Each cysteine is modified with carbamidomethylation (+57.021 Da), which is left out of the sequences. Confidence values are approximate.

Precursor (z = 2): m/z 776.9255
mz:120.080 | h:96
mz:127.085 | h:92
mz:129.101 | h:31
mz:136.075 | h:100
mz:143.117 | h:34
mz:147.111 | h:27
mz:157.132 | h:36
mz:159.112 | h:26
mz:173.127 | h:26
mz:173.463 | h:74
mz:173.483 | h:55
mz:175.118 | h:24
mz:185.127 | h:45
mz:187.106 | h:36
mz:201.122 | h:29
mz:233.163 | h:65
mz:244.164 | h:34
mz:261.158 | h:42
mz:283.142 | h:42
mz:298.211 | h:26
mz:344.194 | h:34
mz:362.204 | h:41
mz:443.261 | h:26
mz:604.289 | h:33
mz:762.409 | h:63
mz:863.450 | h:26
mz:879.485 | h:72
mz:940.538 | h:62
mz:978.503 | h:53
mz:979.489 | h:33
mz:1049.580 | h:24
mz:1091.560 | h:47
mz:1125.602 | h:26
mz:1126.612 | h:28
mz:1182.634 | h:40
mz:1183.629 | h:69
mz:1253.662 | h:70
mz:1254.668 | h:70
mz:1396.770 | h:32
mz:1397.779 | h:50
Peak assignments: y1-18 (129.101); immonium Y (136.075); y1 (147.111); a2 (159.112); b2 (187.106); y9 (879.485); y11 (1049.580); y13 (1253.662); y13 M+1 (1254.668)
Rank 1: SVIGM[Oxidation]AVGAGAYILSK (confidence 0.90)
Mods: oxidation on M5
Chemical formula: C69H117N17O21S
Precursor mass error: +2.2 ppm
Explained intensity: 25%
Neutral mass: 1551.836 Da

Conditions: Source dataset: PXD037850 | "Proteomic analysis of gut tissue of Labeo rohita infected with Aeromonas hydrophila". Species sampled: Labeo rohita. The sample: material: intestine tissue; treatment: vehicle (PBS injection); time: 48 hours post infection. The protein sample was treated with trypsin for digestion. For these measurements the instrument was Orbitrap Fusion and fragmentation was done by HCD.